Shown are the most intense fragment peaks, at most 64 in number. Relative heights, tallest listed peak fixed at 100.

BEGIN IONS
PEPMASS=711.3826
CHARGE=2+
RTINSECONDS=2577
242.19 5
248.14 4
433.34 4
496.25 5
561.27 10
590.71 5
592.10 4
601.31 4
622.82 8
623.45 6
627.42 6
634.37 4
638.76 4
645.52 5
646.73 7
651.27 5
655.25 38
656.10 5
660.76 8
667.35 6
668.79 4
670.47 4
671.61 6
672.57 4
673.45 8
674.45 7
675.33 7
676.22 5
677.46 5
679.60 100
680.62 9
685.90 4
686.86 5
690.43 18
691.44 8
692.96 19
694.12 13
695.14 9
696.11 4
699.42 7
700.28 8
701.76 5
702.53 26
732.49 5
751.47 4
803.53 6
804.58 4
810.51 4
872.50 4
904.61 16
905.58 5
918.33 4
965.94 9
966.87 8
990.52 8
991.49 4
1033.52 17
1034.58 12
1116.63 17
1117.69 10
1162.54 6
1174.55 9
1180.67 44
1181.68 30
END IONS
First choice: IKM[Oxidation]ETIEEAITK, probability 99%
Modifications: oxidation on M3 | Formula: C61H108N14O22S | Theoretical neutral mass: 1420.7483 Da | Mass error: +1.6 ppm | Observed mass: 1420.751 Da | Residues the ladder does not order: A9-I10, T11-K12
Fragment ions: b2 (242.19), y2 (248.14), y5 (561.27), b5-18 (601.31), y11^2 (655.25), y6-17 (673.45), y6 (690.43), y6 iso1 (691.44), precursor-18^2 (702.53), b6 (732.49), y7 (803.53), y8 (904.61), y8 iso1 (905.58), b8 (990.52), b8 iso1 (991.49), y9 (1033.52), y9 iso1 (1034.58), y10-18 (1162.54), b10 (1174.55), y10 (1180.67), y10 iso1 (1181.68)

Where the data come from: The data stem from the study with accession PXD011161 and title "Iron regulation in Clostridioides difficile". The material is from Clostridioides difficile 050-P50-2011. Proteins were digested with trypsin. Precursors were fragmented using CID; instrument: LTQ Orbitrap Elite. The fragment scans are low resolution (about ±0.5 m/z).